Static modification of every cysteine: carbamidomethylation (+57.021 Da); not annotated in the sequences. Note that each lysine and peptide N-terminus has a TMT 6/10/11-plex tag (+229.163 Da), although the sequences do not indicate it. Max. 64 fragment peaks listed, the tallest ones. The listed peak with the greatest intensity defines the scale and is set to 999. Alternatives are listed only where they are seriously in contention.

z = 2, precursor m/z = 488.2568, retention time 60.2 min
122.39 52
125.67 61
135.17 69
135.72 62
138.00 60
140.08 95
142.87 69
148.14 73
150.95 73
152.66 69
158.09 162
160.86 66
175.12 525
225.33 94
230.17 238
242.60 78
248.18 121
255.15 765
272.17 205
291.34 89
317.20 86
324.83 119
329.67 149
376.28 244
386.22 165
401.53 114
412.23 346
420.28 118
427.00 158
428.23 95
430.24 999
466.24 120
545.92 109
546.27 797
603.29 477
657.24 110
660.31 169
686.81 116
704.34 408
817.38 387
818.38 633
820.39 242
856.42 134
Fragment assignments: 175.12 is y1, 272.17 is y2, 430.24 is y4, 546.27 is b4, 603.29 is b5, 704.34 is b6, 158.09 is y1-NH3, 255.15 is y2-NH3, 412.23 is y4-H2O, 230.17 is whole tag
Call: GGSDGTPR, 90%
Elemental formula: C36[13C]4H67N12[15N]O15
Calculated monoisotopic mass: 974.4984 Da
Explained intensity: 53%
Residues whose order the peaks leave open: G1-D4

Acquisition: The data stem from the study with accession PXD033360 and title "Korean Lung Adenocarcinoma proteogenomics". organism=Homo sapiens. The peptides result from digestion with trypsin. Fragmentation was carried out by HCD, with Q Exactive as the instrument.